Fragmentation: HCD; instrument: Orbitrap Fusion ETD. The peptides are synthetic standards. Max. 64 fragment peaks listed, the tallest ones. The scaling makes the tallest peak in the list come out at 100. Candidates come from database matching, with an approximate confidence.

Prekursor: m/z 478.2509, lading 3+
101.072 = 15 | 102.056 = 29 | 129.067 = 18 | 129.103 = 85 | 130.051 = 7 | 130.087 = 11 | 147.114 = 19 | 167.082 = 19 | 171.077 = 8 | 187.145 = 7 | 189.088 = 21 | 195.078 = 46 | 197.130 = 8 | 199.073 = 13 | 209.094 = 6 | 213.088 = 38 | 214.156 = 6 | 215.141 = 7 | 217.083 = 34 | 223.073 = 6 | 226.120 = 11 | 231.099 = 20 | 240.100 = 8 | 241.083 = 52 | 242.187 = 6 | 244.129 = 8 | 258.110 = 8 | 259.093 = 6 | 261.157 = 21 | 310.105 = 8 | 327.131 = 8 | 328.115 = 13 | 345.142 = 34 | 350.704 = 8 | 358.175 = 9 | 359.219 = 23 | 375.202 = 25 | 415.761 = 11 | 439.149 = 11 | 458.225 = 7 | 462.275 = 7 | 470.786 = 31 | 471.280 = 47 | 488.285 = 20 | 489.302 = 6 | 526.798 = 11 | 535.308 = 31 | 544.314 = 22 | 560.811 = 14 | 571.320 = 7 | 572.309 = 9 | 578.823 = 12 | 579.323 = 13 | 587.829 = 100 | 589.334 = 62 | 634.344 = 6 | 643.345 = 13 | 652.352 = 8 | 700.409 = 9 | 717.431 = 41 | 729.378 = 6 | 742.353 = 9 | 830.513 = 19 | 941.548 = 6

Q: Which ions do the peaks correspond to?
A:
y1 +K 147.114
y2 +N 261.157
y3 +N 375.202
y4 +L 488.285
y5 +T 589.334
y6 +K 717.431
y6++ 359.219
y7 +I 830.513
y7++ 415.761
y9++ +EQ 544.314
y10++ +S 587.829
y11++ +E 652.352
b2 +EE 259.093
y1-H2O 129.103
y1-NH3 130.087
y2-NH3 244.129
y3-NH3 358.175
y5-H2O 571.320
y5-NH3 572.309
y6-NH3 700.409
y6-NH3++ 350.704
y8-NH3 941.548
y8-H2O++ 470.786
y8-NH3++ 471.280
y9-H2O++ 535.308
y10-H2O++ 578.823
y11-H2O++ 643.345
b2-H2O 241.083
b3-H2O 328.115
a1 102.056
a2 231.099
int. TL-CO 187.145
int. ES-CO 189.088
int. TL-H2O 197.130
int. ES-H2O 199.073
int. TL 215.141
int. ES 217.083
int. EQ-H2O 240.100
int. IK 242.187
int. EQ 258.110
int. SEQ-H2O 327.131
int. SEQ 345.142
int. SEQI 458.225
immonium Q 101.072
y10-H2O++ M+1 579.323

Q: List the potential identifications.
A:
- EESEQIKTLNNK 99%